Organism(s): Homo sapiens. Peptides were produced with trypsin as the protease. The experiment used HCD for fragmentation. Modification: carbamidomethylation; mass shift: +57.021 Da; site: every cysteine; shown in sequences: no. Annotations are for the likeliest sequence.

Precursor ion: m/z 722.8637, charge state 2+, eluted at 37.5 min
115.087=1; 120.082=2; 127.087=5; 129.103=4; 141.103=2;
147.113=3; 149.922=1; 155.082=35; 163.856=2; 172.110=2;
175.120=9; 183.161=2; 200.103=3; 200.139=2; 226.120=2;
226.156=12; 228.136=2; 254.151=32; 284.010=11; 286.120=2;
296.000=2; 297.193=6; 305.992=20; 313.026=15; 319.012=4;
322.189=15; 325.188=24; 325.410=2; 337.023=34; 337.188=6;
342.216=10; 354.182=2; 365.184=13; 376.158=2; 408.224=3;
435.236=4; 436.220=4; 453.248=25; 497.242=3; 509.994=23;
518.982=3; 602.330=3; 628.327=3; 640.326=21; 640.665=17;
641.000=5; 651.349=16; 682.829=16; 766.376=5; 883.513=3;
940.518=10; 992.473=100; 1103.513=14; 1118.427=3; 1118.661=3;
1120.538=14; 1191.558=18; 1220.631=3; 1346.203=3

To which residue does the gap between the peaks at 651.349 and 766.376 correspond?
The gap is 115.027, which matches aspartate (D), residue mass 115.027.

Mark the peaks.
175.120 y1+
322.189 y2+
651.349 y5+
766.376 y6+
992.473 y8+
1120.538 y9+
155.082 b2+
254.151 b3+
325.188 b4+
453.248 b5+
1103.513 y9-NH3+
435.236 b5-H2O+
436.220 b5-NH3+
127.087 a2+
226.156 a3+
297.193 a4+
172.110 internal-AQ-CO
200.103 internal-AQ
226.120 internal-QP
228.136 internal-GVA
120.082 imm. F

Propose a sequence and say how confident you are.
PGVAQPEDTVQ[Deamidated]FR
Chance of being right: 99%

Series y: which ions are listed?
y1, y2, y5, y6, y8 and y9.